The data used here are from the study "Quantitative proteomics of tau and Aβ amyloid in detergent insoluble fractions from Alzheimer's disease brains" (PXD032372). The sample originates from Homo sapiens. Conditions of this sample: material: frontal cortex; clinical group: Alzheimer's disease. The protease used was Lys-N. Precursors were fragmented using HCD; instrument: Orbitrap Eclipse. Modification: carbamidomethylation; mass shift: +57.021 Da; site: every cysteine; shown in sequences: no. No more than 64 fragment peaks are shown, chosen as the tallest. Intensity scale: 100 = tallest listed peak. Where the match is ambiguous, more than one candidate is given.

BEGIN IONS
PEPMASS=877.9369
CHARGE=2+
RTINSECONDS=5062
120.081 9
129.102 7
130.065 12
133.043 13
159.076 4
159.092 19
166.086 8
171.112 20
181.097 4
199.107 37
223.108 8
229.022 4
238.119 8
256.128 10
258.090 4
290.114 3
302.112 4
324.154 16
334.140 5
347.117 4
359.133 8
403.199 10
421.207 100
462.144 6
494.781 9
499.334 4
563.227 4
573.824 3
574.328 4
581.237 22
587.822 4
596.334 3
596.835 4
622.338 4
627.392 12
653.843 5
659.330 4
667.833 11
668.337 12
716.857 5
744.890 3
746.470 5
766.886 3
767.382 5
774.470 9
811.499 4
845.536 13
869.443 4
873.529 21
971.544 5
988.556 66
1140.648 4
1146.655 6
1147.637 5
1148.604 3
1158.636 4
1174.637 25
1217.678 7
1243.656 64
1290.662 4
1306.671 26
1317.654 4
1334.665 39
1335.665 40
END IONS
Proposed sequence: KRTIQFVDWCPTGF
Match confidence: very high, 99%
Other candidates: none
Modified residues: only the fixed ones; Calculated monoisotopic mass: 1753.8610 Da; Mass error: -1.0 ppm; Cleavages seen: 9 of 13; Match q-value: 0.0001; Residues the ladder does not order: K1-I4, F6-V7
Marked peaks: 120.081 F immonium; 133.043 C(cam) immonium; 159.076 int. TG; 159.092 W immonium; 166.086 y1; 171.112 int. PT-CO; 181.097 int. PT-H2O; 199.107 int. PT; 223.108 y2; 238.119 int. PTG-H2O; 256.128 int. PTG; 258.090 int. CP; 302.112 int. DW; 324.154 y3; 347.117 int. WC; 403.199 y4-H2O; 421.207 y4; 462.144 int. DWC; 494.781 b8++; 499.334 b4; 563.227 y5-H2O; 581.237 y5; 587.822 b9++; 627.392 b5; 667.833 b10++; 668.337 b10++ isotope; 766.886 b12++; 767.382 b12++ isotope; 845.536 a7; 873.529 b7; 988.556 b8; 1174.637 b9; 1306.671 a10; 1334.665 b10; 1335.665 b10 isotope